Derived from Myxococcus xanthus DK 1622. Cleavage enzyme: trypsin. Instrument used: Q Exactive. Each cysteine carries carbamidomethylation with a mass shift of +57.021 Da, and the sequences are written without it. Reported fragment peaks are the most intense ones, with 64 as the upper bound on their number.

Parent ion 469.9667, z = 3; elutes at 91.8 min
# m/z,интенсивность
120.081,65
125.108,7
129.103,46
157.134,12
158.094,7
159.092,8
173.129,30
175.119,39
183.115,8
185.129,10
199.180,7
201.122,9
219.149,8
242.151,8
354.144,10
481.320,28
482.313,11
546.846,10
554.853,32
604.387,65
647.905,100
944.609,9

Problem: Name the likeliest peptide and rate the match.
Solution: {"LSVFPLRLPPLR": "99%"}

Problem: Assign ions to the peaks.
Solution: {"imm. F": 120.081, "y1-NH3+": 158.094, "a2+": 173.129, "y1+": 175.119, "b2-H2O+": 183.115, "b2+": 201.122, "y8++": 481.320, "y4+": 482.313, "y9++": 554.853, "y10++": 604.387, "y11++": 647.905, "y8-NH3+": 944.609}